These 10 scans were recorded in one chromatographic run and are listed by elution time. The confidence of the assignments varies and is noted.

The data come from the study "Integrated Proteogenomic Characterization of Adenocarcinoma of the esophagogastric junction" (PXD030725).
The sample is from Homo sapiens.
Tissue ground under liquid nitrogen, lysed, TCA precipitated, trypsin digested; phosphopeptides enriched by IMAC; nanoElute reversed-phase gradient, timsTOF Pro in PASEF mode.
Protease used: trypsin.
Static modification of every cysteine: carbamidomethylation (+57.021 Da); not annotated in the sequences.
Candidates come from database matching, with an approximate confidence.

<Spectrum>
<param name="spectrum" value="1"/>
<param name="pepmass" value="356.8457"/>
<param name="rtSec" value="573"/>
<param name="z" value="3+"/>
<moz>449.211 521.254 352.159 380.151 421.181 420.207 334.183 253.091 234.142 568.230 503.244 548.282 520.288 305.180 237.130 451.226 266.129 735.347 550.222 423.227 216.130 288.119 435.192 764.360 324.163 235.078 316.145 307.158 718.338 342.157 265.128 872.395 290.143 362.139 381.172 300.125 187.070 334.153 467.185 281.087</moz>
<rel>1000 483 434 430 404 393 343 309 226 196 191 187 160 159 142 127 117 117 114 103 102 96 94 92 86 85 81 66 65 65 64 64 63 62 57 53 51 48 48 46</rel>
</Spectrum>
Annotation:
mz,ion
234.142,y2
305.180,y3
420.207,y4
521.254,y5
735.347,y7
872.395,y8
334.183,b3
449.211,b4
548.282,b5
764.360,b7
216.130,y2-H2O
503.244,y5-H2O
520.288,a5
187.070,internal DA
253.091,internal HD
288.119,internal TDA
352.159,internal VHD
451.226,internal VHDV
Best candidate: PVHDVTDASK
Estimated confidence: 0.99
Modifications: none | Elemental formula: C45H73N13O17 | Calculated monoisotopic mass: 1067.5247 Da | Error: -8.8 ppm | Bond coverage: 7 of 9 | Neutral mass: 1067.515 Da | Cleavage: one end was not made by the enzyme | Order not fixed by the main ion series: P1-V2, S9-K10

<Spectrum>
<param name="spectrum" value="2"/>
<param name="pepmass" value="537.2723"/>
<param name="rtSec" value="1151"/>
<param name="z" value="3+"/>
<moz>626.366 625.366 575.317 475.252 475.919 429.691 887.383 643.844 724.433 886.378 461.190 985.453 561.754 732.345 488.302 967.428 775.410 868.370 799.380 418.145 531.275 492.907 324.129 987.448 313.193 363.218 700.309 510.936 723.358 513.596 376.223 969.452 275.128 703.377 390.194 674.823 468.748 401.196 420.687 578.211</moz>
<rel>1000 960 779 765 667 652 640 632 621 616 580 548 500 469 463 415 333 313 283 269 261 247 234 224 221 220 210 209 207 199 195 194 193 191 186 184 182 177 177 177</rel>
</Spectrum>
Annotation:
mz,ion
488.302,y4
625.366,y5
313.193,y5²⁺
724.433,y6
575.317,y11²⁺
643.844,y12²⁺
475.252,y13³⁺
513.596,y14³⁺
324.129,b3
461.190,b4
886.378,b9
985.453,b10
561.754,b11²⁺
732.345,b14²⁺
703.377,y13-H2O²⁺
868.370,b9-H2O
967.428,b10-H2O
723.358,b14-H2O²⁺
531.275,precursor-H2O³⁺
887.383,b9+i
Best candidate: ADHHATN[Ammonia-loss]GVVHLIDK
Estimated confidence: 0.35
Neutral mass: 1608.795 Da

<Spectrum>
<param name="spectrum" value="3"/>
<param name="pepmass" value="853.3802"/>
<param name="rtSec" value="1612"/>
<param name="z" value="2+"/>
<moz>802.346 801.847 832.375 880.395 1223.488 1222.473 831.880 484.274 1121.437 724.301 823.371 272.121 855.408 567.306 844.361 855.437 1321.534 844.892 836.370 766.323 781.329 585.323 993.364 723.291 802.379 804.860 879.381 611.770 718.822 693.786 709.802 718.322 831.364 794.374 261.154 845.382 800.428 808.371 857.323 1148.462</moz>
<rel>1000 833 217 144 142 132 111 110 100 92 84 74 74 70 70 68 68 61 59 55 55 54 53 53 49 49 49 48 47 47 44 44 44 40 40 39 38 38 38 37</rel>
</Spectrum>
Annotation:
mz,ion
993.364,y8
1121.437,y9
1222.473,y10
1321.534,y11
272.121,b3
484.274,b5
585.323,b6
567.306,b6-H2O
844.361,precursor-H2O²⁺
Best candidate: AAELVTQNCEAYEAH
Estimated confidence: 0.90
Modifications: only the fixed ones | Elemental formula: C71H108N20O27S | Calculated monoisotopic mass: 1704.7413 Da | Error: +2.6 ppm | Bond coverage: 5 of 14 | Neutral mass: 1704.746 Da | Cleavage: one end was not made by the enzyme | Order not fixed by the main ion series: A1-E3, N8-H15

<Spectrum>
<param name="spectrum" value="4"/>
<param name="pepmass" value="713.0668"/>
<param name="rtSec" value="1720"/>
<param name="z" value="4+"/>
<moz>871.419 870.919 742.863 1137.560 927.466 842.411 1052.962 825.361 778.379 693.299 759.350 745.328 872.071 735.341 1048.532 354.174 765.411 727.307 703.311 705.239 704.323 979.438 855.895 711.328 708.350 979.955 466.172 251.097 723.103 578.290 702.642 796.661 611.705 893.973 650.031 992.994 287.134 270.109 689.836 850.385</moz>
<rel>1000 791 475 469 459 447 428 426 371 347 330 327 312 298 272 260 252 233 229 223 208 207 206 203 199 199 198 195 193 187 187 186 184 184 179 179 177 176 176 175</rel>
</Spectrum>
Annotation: -
Best candidate: none found
Neutral mass: 2848.238 Da

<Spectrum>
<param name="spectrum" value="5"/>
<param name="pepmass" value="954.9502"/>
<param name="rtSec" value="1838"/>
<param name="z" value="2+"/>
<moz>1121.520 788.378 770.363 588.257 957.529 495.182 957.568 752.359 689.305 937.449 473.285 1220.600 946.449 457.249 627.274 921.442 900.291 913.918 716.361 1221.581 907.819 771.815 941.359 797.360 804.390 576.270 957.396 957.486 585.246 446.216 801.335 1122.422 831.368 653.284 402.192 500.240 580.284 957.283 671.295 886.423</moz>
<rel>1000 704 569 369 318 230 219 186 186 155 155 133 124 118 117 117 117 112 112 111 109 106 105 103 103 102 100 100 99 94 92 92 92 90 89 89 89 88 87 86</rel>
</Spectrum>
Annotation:
mz,ion
473.285,y5
804.390,y8
1121.520,y11
1220.600,y12
588.257,b7
689.305,b8
788.378,b9
671.295,b8-H2O
770.363,b9-H2O
946.449,precursor-NH3²⁺
Best candidate: PSASSASTVPGYSEDGGALR
Estimated confidence: 0.90
Modifications: none | Elemental formula: C79H125N23O32 | Calculated monoisotopic mass: 1907.8861 Da | Error: -0.1 ppm | Bond coverage: 5 of 19 | Neutral mass: 1907.886 Da | Order not fixed by the main ion series: P1-S7, P10-Y12, S13-D15, G16-R20

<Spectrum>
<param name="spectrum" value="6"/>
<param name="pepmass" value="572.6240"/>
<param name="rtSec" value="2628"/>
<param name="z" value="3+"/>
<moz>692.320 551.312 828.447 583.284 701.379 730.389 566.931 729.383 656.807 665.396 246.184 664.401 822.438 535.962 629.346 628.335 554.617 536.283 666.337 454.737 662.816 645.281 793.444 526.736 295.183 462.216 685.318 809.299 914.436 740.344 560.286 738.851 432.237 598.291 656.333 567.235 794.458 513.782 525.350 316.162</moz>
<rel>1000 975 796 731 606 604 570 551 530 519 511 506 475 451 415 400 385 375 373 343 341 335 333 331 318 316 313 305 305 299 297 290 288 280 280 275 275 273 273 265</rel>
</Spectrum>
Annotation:
mz,ion
246.184,y2
551.312,y5
664.401,y6
793.444,y7
454.737,y8²⁺
729.383,y14²⁺
567.235,b6
462.216,b9²⁺
526.736,b10²⁺
583.284,b11²⁺
656.807,b12²⁺
685.318,b13²⁺
Best candidate: [Glu->pyro-Glu]-EFGGGHIKDELFGTVK
Estimated confidence: 0.70
Neutral mass: 1714.850 Da

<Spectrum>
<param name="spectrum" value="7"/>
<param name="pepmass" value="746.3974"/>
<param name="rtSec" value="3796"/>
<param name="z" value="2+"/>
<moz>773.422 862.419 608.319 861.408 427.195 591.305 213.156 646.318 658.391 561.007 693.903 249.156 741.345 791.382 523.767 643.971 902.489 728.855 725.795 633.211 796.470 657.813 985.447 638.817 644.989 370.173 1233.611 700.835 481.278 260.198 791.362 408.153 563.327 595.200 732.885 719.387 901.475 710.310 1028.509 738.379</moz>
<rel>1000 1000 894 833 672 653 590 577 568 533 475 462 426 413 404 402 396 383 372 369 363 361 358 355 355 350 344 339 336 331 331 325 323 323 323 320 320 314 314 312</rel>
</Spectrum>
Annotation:
mz,ion
260.198,y2
658.391,y6
773.422,y7
901.475,y8
608.319,y11²⁺
591.305,b5
249.156,a2
Best candidate: YLSNLQN[Deamidated]GMPLLK
Estimated confidence: 0.70
Neutral mass: 1490.780 Da

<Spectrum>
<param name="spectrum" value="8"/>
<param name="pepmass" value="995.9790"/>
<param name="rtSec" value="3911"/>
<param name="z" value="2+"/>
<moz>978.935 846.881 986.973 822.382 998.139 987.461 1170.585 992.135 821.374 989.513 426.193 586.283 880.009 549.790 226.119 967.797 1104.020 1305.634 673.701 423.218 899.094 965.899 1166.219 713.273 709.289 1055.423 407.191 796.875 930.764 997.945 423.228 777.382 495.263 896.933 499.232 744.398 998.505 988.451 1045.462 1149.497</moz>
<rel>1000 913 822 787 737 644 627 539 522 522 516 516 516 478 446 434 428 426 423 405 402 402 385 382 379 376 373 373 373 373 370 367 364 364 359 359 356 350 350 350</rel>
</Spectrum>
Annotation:
mz,ion
423.228,y3
586.283,y4
1170.585,y10
896.933,y15²⁺
821.374,b7
986.973,precursor-H2O²⁺
987.461,precursor-NH3²⁺
Best candidate: PTNMTYITNQAAVYFEK
Estimated confidence: 0.45
Neutral mass: 1989.943 Da

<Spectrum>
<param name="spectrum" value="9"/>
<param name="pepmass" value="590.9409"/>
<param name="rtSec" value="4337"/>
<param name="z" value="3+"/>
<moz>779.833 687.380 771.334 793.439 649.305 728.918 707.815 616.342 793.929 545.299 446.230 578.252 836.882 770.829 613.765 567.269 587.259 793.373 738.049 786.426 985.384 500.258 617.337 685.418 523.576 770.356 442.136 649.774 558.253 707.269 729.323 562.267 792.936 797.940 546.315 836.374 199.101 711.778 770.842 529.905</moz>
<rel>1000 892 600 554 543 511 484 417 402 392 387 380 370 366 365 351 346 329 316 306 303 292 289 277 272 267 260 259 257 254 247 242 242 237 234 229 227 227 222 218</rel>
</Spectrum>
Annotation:
mz,ion
446.230,y4
545.299,y5
616.342,y6
687.380,y7
649.774,y12²⁺
779.833,y14²⁺
836.374,y15²⁺
985.384,b8
770.829,y14-H2O²⁺
771.334,y14-NH3²⁺
836.882,y15²⁺+i
Best candidate: VIFLEDDDVAAVVDGR, carrying a calcium ion in place of two protons (+37.947 Da) at an undetermined site
Estimated confidence: 0.90
Neutral mass: 1769.801 Da

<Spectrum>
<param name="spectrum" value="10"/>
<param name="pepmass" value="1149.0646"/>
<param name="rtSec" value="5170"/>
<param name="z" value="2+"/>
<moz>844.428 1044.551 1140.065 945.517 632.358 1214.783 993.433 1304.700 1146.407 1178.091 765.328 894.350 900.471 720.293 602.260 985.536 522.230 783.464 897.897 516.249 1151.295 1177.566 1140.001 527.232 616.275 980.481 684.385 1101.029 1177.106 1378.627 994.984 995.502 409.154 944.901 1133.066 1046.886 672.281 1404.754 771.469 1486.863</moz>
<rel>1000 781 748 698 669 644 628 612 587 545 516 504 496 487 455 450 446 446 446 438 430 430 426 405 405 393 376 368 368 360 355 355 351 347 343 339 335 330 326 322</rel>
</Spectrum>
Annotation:
mz,ion
844.428,y7
1044.551,y9
1304.700,y11
409.154,b4
522.230,b5
765.328,b7
894.350,b8
993.433,b9
1140.065,precursor-H2O²⁺
Best candidate: GMYGIENEVFLSLPCILN[Deamidated]AR
Estimated confidence: 0.70
Neutral mass: 2296.115 Da